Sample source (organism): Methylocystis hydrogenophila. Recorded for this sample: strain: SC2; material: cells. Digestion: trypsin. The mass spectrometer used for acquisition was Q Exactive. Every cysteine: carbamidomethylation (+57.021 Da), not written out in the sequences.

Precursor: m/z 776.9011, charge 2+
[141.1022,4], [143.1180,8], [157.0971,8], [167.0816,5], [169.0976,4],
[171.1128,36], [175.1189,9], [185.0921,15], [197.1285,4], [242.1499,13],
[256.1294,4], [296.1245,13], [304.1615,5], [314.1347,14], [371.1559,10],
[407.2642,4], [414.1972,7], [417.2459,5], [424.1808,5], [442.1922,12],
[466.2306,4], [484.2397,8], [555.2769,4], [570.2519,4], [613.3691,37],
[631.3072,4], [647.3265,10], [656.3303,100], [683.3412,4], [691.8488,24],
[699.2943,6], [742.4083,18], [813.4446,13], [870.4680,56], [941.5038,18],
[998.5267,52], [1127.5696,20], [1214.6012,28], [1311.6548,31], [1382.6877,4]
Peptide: AAVPSEGAGAEPVLER
Assignment confidence: 0.50
Close rivals: AVAPSEGAGAEPVLER, 0.45
The peaks leave doubt about the order of one residue pair.
Labelled peaks (top candidate): 143.1180 is internal-AV-CO | 157.0971 is internal-PS-CO | 167.0816 is internal-PS-H2O | 171.1128 is internal-AV | 175.1189 is y(1) | 185.0921 is internal-PS | 197.1285 is internal-VP | 242.1499 is b(3) | 296.1245 is internal-PSE-H2O | 304.1615 is y(2) | 314.1347 is internal-PSE | 371.1559 is internal-PSEG | 417.2459 is y(3) | 442.1922 is internal-PSEGA | 555.2769 is b(6) | 613.3691 is y(5) | 647.3265 is y(13)-H2O^2 | 656.3303 is y(13)^2 | 683.3412 is b(8) | 742.4083 is y(6) | 813.4446 is y(7) | 870.4680 is y(8) | 941.5038 is y(9) | 998.5267 is y(10) | 1127.5696 is y(11) | 1214.6012 is y(12) | 1311.6548 is y(13)